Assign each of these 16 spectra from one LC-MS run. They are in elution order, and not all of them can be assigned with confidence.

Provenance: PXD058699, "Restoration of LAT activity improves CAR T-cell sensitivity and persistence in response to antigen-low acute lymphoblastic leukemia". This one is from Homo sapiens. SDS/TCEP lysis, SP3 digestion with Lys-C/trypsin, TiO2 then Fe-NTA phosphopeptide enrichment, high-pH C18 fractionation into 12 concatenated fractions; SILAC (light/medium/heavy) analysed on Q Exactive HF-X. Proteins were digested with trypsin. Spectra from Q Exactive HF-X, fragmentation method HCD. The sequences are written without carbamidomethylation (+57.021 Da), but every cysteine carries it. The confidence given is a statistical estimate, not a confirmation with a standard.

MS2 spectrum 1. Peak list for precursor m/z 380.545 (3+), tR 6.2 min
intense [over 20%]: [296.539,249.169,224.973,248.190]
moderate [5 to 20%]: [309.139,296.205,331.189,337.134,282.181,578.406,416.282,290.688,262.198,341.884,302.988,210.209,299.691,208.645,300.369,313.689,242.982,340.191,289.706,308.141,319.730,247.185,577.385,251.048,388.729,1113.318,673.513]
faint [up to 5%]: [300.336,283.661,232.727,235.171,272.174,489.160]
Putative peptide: R(+6.02)VPS(+79.97)PTPAPK(+4.03) [less likely]; else R(+6.02)VPSPT(+79.97)PAPK(+4.03) [less likely]
Same sequence; the site is what is uncertain.
Peaks accounted for for the leading candidate: y4^2+ = 208.645 | y2 = 248.190 | b2 = 262.198 | b6-98^2+ = 313.689 | y4 = 416.282

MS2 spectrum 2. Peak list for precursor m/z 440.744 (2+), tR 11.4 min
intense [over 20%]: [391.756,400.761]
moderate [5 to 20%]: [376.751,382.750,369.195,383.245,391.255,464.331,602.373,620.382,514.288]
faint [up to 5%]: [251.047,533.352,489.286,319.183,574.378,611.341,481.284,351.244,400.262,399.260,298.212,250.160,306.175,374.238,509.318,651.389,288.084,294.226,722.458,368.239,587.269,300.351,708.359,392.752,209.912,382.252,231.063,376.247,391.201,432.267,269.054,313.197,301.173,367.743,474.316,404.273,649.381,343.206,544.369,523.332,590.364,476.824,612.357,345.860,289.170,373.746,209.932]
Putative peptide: R(+6.02)SS(+79.97)IGLR(+6.02) [highly likely]
Protein match: Cell division cycle-associated 7-like protein (CDCA7L, Q96GN5); Position in protein: 137-143
Peaks accounted for: b2 = 250.160 | y2 = 294.226 | b3-98 = 319.183 | y3 = 351.244 | precursor-98^2+ = 391.756 | b4-98 = 432.267 | y4 = 464.331 | b5-98 = 489.286 | y5-98 = 533.352 | b5 = 587.269 | b6-98 = 602.373 | y6-98 = 620.382

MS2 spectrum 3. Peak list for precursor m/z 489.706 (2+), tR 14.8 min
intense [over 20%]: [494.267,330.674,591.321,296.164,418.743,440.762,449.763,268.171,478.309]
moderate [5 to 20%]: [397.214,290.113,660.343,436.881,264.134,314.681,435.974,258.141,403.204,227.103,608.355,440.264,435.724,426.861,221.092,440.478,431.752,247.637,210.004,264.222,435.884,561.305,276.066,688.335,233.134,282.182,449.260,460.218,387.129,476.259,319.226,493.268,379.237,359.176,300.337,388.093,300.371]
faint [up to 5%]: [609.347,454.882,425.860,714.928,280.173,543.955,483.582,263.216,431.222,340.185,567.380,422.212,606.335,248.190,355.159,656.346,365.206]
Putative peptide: GYS(+79.97)PPESR(+6.02) [almost certain]
Protein match: Isoform 3 of E3 ubiquitin-protein ligase TRIP12 (TRIP12, Q14669-3); Position in protein: 43-50
Peaks accounted for: b2 = 221.092 | internal PE = 227.103 | y4^2+ = 247.637 | y2 = 268.171 | b3-98 = 290.113 | y5^2+ = 296.164 | y6-98^2+ = 330.674 | b3 = 388.093 | y3 = 397.214 | y4-18 = 476.259 | y4 = 494.267 | y5 = 591.321 | y6-98 = 660.343

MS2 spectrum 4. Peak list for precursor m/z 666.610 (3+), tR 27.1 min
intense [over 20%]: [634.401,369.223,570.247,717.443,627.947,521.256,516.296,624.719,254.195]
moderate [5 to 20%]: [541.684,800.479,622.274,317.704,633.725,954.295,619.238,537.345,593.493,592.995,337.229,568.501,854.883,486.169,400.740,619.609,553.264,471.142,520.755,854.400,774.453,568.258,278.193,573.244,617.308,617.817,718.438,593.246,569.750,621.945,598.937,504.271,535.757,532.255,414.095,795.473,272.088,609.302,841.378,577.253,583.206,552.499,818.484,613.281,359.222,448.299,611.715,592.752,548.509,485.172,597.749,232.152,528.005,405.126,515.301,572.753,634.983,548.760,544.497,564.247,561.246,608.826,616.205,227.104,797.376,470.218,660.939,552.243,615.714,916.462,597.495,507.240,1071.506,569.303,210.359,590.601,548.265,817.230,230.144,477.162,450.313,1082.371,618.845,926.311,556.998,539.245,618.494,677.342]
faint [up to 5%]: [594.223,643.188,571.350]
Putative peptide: SSDDCHDHQTT(+79.97)PSLGVR(+6.02) [highly likely]; else SSDDCHDHQT(+79.97)TPSLGVR(+6.02) [less likely]
Same sequence; the site is what is uncertain.
Protein match: Protein FAM135A (FAM135A, Q9P2D6); Position in protein: 639-655
Peaks accounted for for the leading candidate: b3-18 = 272.088 | y6^2+ = 317.704 | y3 = 337.229 | y7-98^2+ = 359.222 | b4 = 405.126 | y4 = 450.313 | y5 = 537.345 | b9^2+ = 541.684 | y14^3+ = 570.247 | b10-18^2+ = 583.206 | b11-98^2+ = 633.725 | y6 = 634.401 | precursor-17^3+ = 660.939 | y7-98 = 717.443 | y8-98 = 818.484 | y8 = 916.462 | a8 = 926.311 | b8 = 954.295 | b9 = 1082.371

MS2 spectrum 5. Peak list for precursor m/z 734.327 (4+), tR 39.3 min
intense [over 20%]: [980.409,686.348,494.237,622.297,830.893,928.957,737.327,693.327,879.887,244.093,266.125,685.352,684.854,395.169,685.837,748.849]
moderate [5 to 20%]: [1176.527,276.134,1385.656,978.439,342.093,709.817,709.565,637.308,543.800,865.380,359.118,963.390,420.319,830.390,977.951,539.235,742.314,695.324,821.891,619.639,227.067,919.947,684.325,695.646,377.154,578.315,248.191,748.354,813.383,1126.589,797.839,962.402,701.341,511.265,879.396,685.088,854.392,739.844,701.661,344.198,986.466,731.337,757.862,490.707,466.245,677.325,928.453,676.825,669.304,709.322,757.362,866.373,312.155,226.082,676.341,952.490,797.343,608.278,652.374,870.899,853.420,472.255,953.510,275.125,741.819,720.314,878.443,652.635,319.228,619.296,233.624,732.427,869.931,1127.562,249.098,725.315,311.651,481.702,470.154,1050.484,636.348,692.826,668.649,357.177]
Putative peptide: HQEVQDQDPVFQGSDSSGYQS(+79.97)DHK(+4.03)K(+4.03) [almost certain]
Protein match: DNA-directed RNA polymerase I subunit RPA43 (POLR1F, Q3B726); Position in protein: 284-308
Peaks accounted for: internal QD = 244.093 | b2-17 = 249.098 | b2 = 266.125 | internal FQ = 276.134 | b5^2+ = 311.651 | internal DPV = 312.155 | internal PVF = 344.198 | internal QEV = 357.177 | internal DQD = 359.118 | b3-18 = 377.154 | b3 = 395.169 | y3 = 420.319 | a4 = 466.245 | internal PVFQ = 472.255 | b8-18^2+ = 481.702 | b8^2+ = 490.707 | b4 = 494.237 | b9^2+ = 539.235 | b5 = 622.297 | y5-18 = 684.325 | y13-98^2+ = 693.327 | y6-98 = 732.427 | b6 = 737.327 | y13^2+ = 742.314 | y14-98^2+ = 757.362 | y14-98^2+ 13C = 757.862 | y14-18^2+ = 797.343 | y14-17^2+ = 797.839 | y6-17 = 813.383 | y15-98^2+ = 830.893 | b7 = 865.380 | y15^2+ = 879.887 | y17-98^2+ = 928.957 | b8-18 = 962.402 | b8-17 = 963.390 | y17^2+ = 977.951 | b8 = 980.409 | y18-98^2+ = 986.466 | y8 = 1050.484 | b10 = 1176.527 | y13-98 = 1385.656

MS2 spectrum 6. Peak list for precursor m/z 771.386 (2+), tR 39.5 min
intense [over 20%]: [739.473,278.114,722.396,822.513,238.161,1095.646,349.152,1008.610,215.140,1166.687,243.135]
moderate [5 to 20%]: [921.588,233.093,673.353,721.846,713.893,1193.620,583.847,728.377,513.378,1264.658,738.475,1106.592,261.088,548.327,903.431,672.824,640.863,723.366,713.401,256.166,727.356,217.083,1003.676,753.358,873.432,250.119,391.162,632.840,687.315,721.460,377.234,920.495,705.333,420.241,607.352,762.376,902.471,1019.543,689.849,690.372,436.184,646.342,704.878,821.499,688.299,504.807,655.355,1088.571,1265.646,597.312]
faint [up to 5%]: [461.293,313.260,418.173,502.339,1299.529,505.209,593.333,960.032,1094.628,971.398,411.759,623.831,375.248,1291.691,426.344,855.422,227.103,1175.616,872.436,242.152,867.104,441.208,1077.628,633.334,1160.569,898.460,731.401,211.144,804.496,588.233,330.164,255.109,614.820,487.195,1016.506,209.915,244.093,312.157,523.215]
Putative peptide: YNASSVT(+79.97)PESLR(+6.02)K(+4.03) [almost certain]
Protein match: Copper-transporting ATPase 1 (ATP7A, Q04656); Position in protein: 321-333
Peaks accounted for: internal ES = 217.083 | internal PE = 227.103 | a2 = 250.119 | b2-17 = 261.088 | b2 = 278.114 | internal ESL-18 = 312.157 | y2 = 313.260 | internal ESL = 330.164 | b3 = 349.152 | y7-98^2+ = 411.759 | b4-18 = 418.173 | y3 = 426.344 | b4 = 436.184 | y8-98^2+ = 461.293 | y9-98^2+ = 504.807 | b5-18 = 505.209 | y4 = 513.378 | b5 = 523.215 | y10-98^2+ = 548.327 | y11-98^2+ = 583.847 | y10^2+ = 597.312 | y11-18^2+ = 623.831 | y12-98^2+ = 640.863 | b12-18^2+ = 687.315 | y12^2+ = 689.849 | y6-18 = 721.460 | precursor-98^2+ = 722.396 | y6 = 739.473 | precursor-18^2+ = 762.376 | y7-98 = 822.513 | y7-18 = 902.471 | y7 = 920.495 | y8-98 = 921.588 | y9-98 = 1008.610 | y9-18 = 1088.571 | y10-98 = 1095.646 | y9 = 1106.592 | y11-98 = 1166.687 | y10-18 = 1175.616 | y10 = 1193.620 | y11 = 1264.658

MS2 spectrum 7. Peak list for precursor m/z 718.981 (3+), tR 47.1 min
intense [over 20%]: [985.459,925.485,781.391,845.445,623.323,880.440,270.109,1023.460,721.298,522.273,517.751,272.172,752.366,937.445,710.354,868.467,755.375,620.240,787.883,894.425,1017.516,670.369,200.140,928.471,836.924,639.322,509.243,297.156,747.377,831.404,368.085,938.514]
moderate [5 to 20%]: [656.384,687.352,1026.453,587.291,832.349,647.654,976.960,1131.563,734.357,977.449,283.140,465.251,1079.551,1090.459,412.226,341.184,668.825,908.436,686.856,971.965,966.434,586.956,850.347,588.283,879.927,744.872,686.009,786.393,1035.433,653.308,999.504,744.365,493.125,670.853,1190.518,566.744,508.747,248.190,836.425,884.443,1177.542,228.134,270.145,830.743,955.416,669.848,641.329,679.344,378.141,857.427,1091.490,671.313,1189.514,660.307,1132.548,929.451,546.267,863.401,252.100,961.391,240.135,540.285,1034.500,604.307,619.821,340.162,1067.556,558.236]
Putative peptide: S(+79.97)AEPR(+6.02)PELGPGQETGTNS(+79.97)R(+6.02) [more likely than not]; else S(+79.97)AEPR(+6.02)PELGPGQETGT(+79.97)NSR(+6.02) [less likely]
Same sequence; the site is what is uncertain.
Protein match: Microtubule cross-linking factor 1 (MTCL1, Q9Y4B5); Position in protein: 1791-1809
Peaks accounted for for the leading candidate: b3-98 = 270.109 | internal PGQ = 283.140 | internal GPGQ = 340.162 | b3 = 368.085 | y4-98 = 465.251 | y10-98^2+ = 517.751 | y5-98 = 522.273 | b11-98^2+ = 540.285 | y11-98^2+ = 546.267 | y10-17^2+ = 558.236 | y10^2+ = 566.744 | b12-98^2+ = 604.307 | y5 = 620.240 | y6-98 = 623.323 | b12^2+ = 653.308 | internal PR(+6.02)PELG = 656.384 | b13-98^2+ = 668.825 | y6 = 721.298 | y7-98 = 752.366 | b7-98 = 755.375 | y16-98^2+ = 845.445 | y7 = 850.347 | b8-98 = 868.467 | y16^2+ = 894.425 | b9-98 = 925.485 | y9-98 = 937.445 | y8-17 = 961.391 | b8 = 966.434 | y18-18^2+ = 985.459 | b9 = 1023.460 | y10-98 = 1034.500 | y9 = 1035.433 | b11-98 = 1079.551 | b11 = 1177.542 | y11 = 1189.514 | y11 13C = 1190.518

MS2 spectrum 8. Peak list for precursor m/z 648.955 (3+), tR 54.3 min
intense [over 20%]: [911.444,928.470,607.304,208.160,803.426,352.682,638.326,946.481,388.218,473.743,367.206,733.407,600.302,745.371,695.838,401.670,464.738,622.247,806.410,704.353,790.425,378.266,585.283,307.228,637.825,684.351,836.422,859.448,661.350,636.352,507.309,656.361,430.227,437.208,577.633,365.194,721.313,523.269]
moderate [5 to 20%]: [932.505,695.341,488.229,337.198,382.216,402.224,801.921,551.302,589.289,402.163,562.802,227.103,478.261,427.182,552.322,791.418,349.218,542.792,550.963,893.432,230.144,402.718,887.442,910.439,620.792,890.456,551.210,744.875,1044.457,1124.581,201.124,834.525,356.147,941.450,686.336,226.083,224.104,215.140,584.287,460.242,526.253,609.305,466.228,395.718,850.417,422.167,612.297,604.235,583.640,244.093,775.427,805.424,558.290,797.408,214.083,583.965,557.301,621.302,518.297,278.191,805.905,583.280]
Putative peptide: FS(+79.97)K(+4.03)EEPVSS(+79.97)GPEEAVGK(+4.03) [highly likely]
Protein match: Nucleolar protein 56 (NOP56, O00567); Position in protein: 562-578
Peaks accounted for: y2 = 208.160 | b3^2+ = 224.104 | y3 = 307.228 | b3-98 = 349.218 | b6-98^2+ = 352.682 | internal EEP = 356.147 | y7^2+ = 367.206 | y4 = 378.266 | y8^2+ = 395.718 | b6^2+ = 401.670 | internal PEEA = 427.182 | y9-98^2+ = 430.227 | y10-98^2+ = 473.743 | b4-98 = 478.261 | y5 = 507.309 | internal PEEAV = 526.253 | b5-98 = 607.304 | y12^2+ = 620.792 | y6 = 636.352 | b6-98 = 704.353 | y7 = 733.407 | y8 = 790.425 | b7-98 = 803.426 | y9-98 = 859.448 | b8-98 = 890.456 | y10-98 = 946.481 | y10 = 1044.457

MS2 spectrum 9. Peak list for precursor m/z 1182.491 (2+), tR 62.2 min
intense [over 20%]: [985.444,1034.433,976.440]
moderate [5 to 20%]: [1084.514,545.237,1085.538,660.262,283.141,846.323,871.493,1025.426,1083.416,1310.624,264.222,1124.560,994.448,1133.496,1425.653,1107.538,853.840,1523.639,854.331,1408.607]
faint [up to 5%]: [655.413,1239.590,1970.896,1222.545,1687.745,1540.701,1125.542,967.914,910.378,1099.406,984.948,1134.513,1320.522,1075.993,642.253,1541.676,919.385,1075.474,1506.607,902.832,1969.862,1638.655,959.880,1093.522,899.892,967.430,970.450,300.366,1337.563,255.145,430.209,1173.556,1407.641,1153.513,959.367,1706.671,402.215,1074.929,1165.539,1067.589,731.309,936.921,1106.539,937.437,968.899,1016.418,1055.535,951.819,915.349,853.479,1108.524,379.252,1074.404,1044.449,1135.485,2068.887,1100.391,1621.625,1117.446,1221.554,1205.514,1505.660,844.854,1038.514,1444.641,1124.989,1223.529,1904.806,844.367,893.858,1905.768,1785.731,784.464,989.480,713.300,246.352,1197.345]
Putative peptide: VVPGQFDDADS(+79.97)S(+79.97)DSENR(+6.02)DLK(+4.03) [highly likely]; else VVPGQFDDADS(+79.97)SDS(+79.97)ENR(+6.02)DLK(+4.03) [less likely]
Same sequence; the site is what is uncertain.
Protein match: Serine/threonine-protein kinase RIO1 (RIOK1, Q9BRS2); Position in protein: 11-30
Peaks accounted for for the leading candidate: y2 = 264.222 | internal PGQ = 283.141 | y3 = 379.252 | internal PGQF = 430.209 | internal PGQFD = 545.237 | y5 = 655.413 | internal PGQFDD = 660.262 | y6 = 784.464 | y7-18 = 853.479 | y7 = 871.493 | y18-98^2+ = 1034.433 | b10 = 1044.449 | y9-98 = 1055.535 | y18-18^2+ = 1074.404 | y18^2+ = 1083.416 | precursor-98^2+ = 1133.496 | y9-18 = 1135.485 | y9 = 1153.513 | y10-98 = 1222.545 | y10 = 1320.522 | y11-98 = 1337.563 | y12-98 = 1408.607 | y13-98 = 1523.639 | y13 = 1621.625 | y14-98 = 1638.655 | y15-98 = 1785.731

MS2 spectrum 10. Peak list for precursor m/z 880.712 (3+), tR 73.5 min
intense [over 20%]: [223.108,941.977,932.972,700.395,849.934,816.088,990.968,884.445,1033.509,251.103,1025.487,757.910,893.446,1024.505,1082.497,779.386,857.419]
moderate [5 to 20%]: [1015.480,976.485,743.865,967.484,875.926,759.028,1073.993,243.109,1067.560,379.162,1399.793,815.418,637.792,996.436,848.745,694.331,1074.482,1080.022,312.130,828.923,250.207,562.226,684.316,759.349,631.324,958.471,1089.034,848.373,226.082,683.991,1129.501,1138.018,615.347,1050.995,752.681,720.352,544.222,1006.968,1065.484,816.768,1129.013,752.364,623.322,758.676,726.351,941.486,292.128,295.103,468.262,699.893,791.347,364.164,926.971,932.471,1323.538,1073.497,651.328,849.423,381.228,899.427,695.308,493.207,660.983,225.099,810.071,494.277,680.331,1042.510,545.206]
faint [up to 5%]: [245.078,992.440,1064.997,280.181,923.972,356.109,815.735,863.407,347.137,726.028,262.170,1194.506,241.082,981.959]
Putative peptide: SYQNS(+79.97)PSS(+79.97)DDGIR(+6.02)PLPEYSTEK(+4.03) [highly likely]; else SYQNS(+79.97)PS(+79.97)SDDGIR(+6.02)PLPEYSTEK(+4.03) [less likely]
Same sequence; the site is what is uncertain.
Protein match: Mediator of RNA polymerase II transcription subunit 1 (MED1, Q15648); Position in protein: 1475-1496
Peaks accounted for for the leading candidate: a2 = 223.108 | internal QN = 243.109 | b2 = 251.103 | y2-18 = 262.170 | y2 = 280.181 | internal YQ = 292.128 | b3 = 379.162 | y3 = 381.228 | y4 = 468.262 | b4 = 493.207 | b5-98 = 562.226 | y10^2+ = 615.347 | y5 = 631.324 | y12^2+ = 700.395 | y13^2+ = 757.910 | y14^2+ = 815.418 | y15-98^2+ = 849.934 | y7 = 857.419 | y16-98^2+ = 893.446 | y17-98^2+ = 941.977 | y17-18^2+ = 981.959 | y17^2+ = 990.968 | y18-98^2+ = 1025.487 | y9 = 1067.560 | y19-98^2+ = 1082.497 | y12 = 1399.793

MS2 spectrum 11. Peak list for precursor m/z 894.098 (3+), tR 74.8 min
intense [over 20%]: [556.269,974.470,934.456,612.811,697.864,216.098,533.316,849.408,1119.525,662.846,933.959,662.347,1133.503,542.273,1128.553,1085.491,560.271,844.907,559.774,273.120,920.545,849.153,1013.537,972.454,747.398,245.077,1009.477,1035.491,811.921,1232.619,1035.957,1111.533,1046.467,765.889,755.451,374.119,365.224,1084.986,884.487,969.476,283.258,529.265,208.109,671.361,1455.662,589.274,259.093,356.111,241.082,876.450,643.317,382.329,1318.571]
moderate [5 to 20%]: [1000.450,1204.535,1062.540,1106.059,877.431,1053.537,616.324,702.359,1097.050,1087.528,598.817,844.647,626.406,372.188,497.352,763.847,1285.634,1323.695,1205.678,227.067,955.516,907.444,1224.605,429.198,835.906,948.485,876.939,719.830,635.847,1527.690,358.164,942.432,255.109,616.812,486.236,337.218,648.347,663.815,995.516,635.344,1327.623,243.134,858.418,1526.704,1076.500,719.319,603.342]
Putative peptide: NTGVSPASR(+6.02)PS(+79.97)PGTPTS(+79.97)PSNLTSGLK(+4.03) [more likely than not]
Peaks accounted for: b2 = 216.098 | b3-18 = 255.109 | b3 = 273.120 | b4 = 372.188 | b6 = 556.269 | b13-98^2+ = 598.817 | y12^2+ = 643.317 | b15-98^2+ = 697.864 | b9 = 876.450 | y9 = 920.545 | b10-18 = 955.516 | y21-98^2+ = 1062.540 | y10 = 1087.528 | y22-98^2+ = 1106.059 | y21^2+ = 1111.533 | y12 = 1285.634

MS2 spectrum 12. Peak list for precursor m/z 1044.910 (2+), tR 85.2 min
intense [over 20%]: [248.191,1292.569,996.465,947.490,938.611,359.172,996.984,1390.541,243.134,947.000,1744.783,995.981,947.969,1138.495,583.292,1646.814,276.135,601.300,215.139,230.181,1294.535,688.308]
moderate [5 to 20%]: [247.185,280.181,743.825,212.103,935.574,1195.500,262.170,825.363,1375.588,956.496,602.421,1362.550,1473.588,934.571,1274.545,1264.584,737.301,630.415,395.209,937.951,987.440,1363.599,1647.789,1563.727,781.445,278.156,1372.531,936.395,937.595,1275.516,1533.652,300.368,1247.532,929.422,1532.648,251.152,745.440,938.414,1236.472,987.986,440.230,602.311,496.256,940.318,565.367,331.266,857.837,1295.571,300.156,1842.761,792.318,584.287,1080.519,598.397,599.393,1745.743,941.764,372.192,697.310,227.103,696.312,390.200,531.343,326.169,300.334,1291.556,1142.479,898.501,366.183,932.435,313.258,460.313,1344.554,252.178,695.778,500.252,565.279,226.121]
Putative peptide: ELFQT(+79.97)PGPSEES(+79.97)MTDEK(+4.03) [highly likely]
Protein match: Proliferation marker protein Ki-67 (MKI67, P46013); Position in protein: 1107-1123
Peaks accounted for: a2 = 215.139 | b2 = 243.134 | y2-18 = 262.170 | y2 = 280.181 | b3-18 = 372.192 | b3 = 390.200 | y3 = 395.209 | y4 = 496.256 | b4-18 = 500.252 | b5-98 = 601.300 | y12^2+ = 695.778 | y6-98 = 696.312 | y13-98^2+ = 737.301 | y7-98 = 825.363 | y10-98 = 1138.495 | y11-98 = 1195.500 | y10 = 1236.472 | y12-98 = 1292.569 | y12-18 = 1372.531 | y12 = 1390.541 | y13-98 = 1473.588

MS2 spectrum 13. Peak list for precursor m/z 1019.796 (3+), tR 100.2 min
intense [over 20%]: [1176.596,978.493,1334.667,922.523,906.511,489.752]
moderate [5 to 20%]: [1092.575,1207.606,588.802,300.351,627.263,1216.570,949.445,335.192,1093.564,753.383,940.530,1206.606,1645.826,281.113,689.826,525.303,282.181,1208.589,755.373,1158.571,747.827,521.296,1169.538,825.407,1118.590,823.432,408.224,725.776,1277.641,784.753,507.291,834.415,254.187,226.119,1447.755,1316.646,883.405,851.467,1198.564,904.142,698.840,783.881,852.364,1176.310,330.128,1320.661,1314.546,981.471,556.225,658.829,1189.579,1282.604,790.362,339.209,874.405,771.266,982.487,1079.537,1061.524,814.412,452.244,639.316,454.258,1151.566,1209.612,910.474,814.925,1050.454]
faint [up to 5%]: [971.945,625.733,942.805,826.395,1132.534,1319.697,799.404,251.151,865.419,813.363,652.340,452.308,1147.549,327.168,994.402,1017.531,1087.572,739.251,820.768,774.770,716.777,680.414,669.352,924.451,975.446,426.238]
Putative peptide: LS(+79.97)VGSVT(+79.97)SRPST(+79.97)PTLGTPTPQTMSVSTK [less likely]; else LSVGS(+79.97)VT(+79.97)SRPST(+79.97)PTLGTPTPQTMSVSTK [less likely]; else LS(+79.97)VGSVT(+79.97)SRPS(+79.97)TPTLGTPTPQTMSVSTK [less likely]; else LSVGS(+79.97)VT(+79.97)SRPS(+79.97)TPTLGTPTPQTMSVSTK [less likely]
Same sequence; the site is what is uncertain.
Protein match: Transcription initiation factor TFIID subunit 9 (TAF9, Q16594); Position in protein: 148-175
Peaks accounted for for the leading candidate: internal PQ = 226.119 | b3-98 = 282.181 | internal TPQ = 327.168 | y3 = 335.192 | b4-98 = 339.209 | b5-98 = 426.238 | y9^2+ = 489.752 | y5 = 521.296 | b6-98 = 525.303 | y11^2+ = 588.802 | y12^2+ = 639.316 | y6 = 652.340 | y13-18^2+ = 658.829 | y7 = 753.383 | b15-98^2+ = 813.363 | y16-18^2+ = 814.412 | y16-17^2+ = 814.925 | y16^2+ = 823.432 | b9-98 = 949.445 | y9 = 978.493 | y10-18 = 1061.524 | y10 = 1079.537 | y11-18 = 1158.571 | y11 = 1176.596 | y12 = 1277.641 | b12-98 = 1314.546 | y13-18 = 1316.646 | y13 = 1334.667 | y14 = 1447.755 | y16 = 1645.826

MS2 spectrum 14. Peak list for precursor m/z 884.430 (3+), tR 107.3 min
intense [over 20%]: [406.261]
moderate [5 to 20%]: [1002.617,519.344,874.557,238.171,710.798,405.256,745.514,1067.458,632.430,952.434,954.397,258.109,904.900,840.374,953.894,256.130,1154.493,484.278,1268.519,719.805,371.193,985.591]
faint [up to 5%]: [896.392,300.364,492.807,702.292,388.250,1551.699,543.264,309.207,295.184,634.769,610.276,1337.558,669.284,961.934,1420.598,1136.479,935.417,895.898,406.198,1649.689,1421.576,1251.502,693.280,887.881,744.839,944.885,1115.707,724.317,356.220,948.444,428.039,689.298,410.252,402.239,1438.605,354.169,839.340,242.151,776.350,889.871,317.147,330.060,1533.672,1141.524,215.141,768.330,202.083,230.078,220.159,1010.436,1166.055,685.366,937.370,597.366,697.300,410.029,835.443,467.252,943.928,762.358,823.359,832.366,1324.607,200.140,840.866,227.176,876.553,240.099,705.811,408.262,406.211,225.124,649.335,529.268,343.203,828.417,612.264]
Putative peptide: NGPGFHNDIDSNS(+79.97)TIQEILIPASK(+4.03) [highly likely]
Protein match: Far upstream element-binding protein 3 (FUBP3, Q96I24); Position in protein: 150-173
Peaks accounted for: internal SN = 202.083 | internal TI = 215.141 | y2-18 = 220.159 | internal IL = 227.176 | internal ND = 230.078 | y2 = 238.171 | internal QE-18 = 240.099 | internal IQ = 242.151 | internal PAS = 256.130 | internal QE = 258.109 | y3 = 309.207 | internal EIL = 356.220 | internal IQE = 371.193 | y4-18 = 388.250 | y4 = 406.261 | internal IQEI = 484.278 | y9-18^2+ = 492.807 | y5 = 519.344 | b6 = 610.276 | y6 = 632.430 | b12^2+ = 634.769 | b13-98^2+ = 669.284 | b14-98^2+ = 719.805 | b7 = 724.317 | y7 = 745.514 | b15-98^2+ = 776.350 | b8 = 839.340 | b16-98^2+ = 840.374 | y8 = 874.557 | b17-98^2+ = 904.900 | b9-17 = 935.417 | b17-18^2+ = 944.885 | b9 = 952.434 | b17^2+ = 953.894 | b17^2+ 13C = 954.397 | y9-17 = 985.591 | y9 = 1002.617 | b18^2+ = 1010.436 | b10 = 1067.458 | y10 = 1115.707 | b11-18 = 1136.479 | b11 = 1154.493 | b12-17 = 1251.502 | b12 = 1268.519 | b13-98 = 1337.558 | b14-98 = 1438.605 | b15-98 = 1551.699 | b15 = 1649.689

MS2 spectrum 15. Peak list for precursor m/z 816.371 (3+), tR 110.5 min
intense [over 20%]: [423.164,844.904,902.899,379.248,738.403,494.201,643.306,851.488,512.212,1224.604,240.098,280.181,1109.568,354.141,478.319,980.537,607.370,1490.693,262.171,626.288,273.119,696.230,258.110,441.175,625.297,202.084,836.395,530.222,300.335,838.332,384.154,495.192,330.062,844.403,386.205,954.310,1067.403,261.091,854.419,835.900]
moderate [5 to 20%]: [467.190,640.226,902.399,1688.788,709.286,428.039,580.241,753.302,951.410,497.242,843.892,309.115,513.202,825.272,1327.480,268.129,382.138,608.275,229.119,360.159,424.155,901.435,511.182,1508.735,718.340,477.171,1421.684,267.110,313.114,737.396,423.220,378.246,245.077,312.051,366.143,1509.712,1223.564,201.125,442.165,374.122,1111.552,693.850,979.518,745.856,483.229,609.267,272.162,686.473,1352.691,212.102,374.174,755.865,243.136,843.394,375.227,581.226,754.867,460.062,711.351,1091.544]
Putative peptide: EQNSALPTSS(+79.97)QDEELMEVVEK(+4.03) [more likely than not]; else EQNSALPTS(+79.97)SQDEELMEVVEK(+4.03) [less likely]
Same sequence; the site is what is uncertain.
Protein match: Serine/arginine repetitive matrix protein 2 (SRRM2, Q9UQ35); Position in protein: 1224-1244
Peaks accounted for for the leading candidate: internal EV-28 = 201.125 | internal NS = 202.084 | internal EV = 229.119 | b2-18 = 240.098 | internal EL = 243.136 | internal DE = 245.077 | b2 = 258.110 | internal ME = 261.091 | y2-18 = 262.171 | internal SAL = 272.162 | internal NSA = 273.119 | y2 = 280.181 | b3-18 = 354.141 | internal MEV = 360.159 | internal DEE = 374.122 | internal ELM = 374.174 | y3 = 379.248 | internal NSAL = 386.205 | b4-18 = 441.175 | y4 = 478.319 | b5-18 = 512.212 | b5-17 = 513.202 | b5 = 530.222 | b6-18 = 625.297 | b6 = 643.306 | internal PTSS(+79.97)QD = 696.230 | y12-98^2+ = 711.351 | y6 = 738.403 | y13-98^2+ = 754.867 | y7 = 851.488 | y15^2+ = 902.899 | y8 = 980.537 | y9 = 1109.568 | y10 = 1224.604 | y12-98 = 1421.684

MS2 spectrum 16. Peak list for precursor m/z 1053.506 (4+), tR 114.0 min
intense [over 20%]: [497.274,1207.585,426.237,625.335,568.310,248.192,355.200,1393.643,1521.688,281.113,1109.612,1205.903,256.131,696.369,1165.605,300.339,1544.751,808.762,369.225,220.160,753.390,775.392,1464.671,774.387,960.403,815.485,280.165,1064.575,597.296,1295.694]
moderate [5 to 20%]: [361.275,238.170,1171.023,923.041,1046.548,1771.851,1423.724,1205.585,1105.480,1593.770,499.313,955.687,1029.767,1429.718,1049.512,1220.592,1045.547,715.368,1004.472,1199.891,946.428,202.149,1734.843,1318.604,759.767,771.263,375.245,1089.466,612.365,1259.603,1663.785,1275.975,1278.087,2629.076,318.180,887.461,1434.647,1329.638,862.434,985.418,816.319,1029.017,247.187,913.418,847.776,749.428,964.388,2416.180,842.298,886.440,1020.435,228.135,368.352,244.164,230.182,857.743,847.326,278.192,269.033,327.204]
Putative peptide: S(+79.97)K(+4.03)SPLPPEEEAK(+4.03)DEEEDQTLVNLDTYTSDLHFQVSK(+4.03) [about even]; else SK(+4.03)S(+79.97)PLPPEEEAK(+4.03)DEEEDQTLVNLDTYTSDLHFQVSK(+4.03) [about even]
Same sequence; the site is what is uncertain.
Protein match: Heterogeneous nuclear ribonucleoprotein U-like protein 2 (HNRNPUL2, Q1KMD3); Position in protein: 226-261
Peaks accounted for for the leading candidate: b2-98 = 202.149 | y2-18 = 220.160 | y2 = 238.170 | b5-98 = 499.313 | b5 = 597.296 | y5 = 612.365 | y12^2+ = 715.368 | y6 = 749.428 | b7-17 = 774.387 | y15^2+ = 886.440 | precursor-98^4+ = 1029.017 | y9-18 = 1046.548 | y9 = 1064.575 | b19-18^2+ = 1105.480 | y10 = 1165.605 | b20^2+ = 1171.023 | y31^3+ = 1205.585 | y21-17^2+ = 1220.592 | y12 = 1429.718 | y13 = 1544.751 | y15 = 1771.851